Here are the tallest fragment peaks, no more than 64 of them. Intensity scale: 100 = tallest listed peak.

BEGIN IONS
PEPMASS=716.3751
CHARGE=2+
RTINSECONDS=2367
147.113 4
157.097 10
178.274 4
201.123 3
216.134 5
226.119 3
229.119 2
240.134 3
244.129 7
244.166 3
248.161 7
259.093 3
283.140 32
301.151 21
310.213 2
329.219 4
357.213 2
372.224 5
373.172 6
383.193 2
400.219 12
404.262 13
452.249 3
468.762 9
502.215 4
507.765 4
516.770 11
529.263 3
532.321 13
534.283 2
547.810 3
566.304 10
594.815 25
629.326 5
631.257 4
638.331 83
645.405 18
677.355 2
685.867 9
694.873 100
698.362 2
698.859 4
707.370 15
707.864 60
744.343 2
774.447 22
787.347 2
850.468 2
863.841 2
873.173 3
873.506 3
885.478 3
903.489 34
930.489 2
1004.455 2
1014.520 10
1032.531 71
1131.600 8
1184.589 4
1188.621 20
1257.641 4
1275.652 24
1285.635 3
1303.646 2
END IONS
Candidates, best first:
1. [Carbamyl]-LSGVEEELQRTK (prob. 80%)
Measured neutral mass: 1430.736 Da
Annotated peaks: y1+ (147.11), b1+ (157.10), int(VE-CO) (201.12), a2+ (216.13), b2-H2O+ (226.12), int(VE) (229.12), b2+ (244.13), y2+ (248.16), int(EE) (259.09), b3-H2O+ (283.14), b3+ (301.15), a4+ (372.22), int(SGVE) (373.17), b4+ (400.22), y3+ (404.26), y7++ (452.25), y8-H2O++ (507.77), y8++ (516.77), b5+ (529.26), y4+ (532.32), y9++ (566.30), y10++ (594.82), y11-H2O++ (629.33), y11++ (638.33), y5+ (645.41), p-H2O++ (707.37), p-NH3++ (707.86), y6+ (774.45), b7+ (787.35), y7-H2O+ (885.48), y7+ (903.49), y8-H2O+ (1014.52), y8+ (1032.53), y9+ (1131.60), b10+ (1184.59), y10+ (1188.62), y11-H2O+ (1257.64), y11+ (1275.65), b11+ (1285.64)

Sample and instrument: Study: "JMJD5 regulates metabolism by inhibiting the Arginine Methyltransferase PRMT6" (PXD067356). Organisms in this study: Homo sapiens and Mus musculus. Experimental condition: genotype: JMJD5 wild type. Peptides were produced with trypsin as the protease. Run on Orbitrap Fusion Lumos, fragmented with HCD.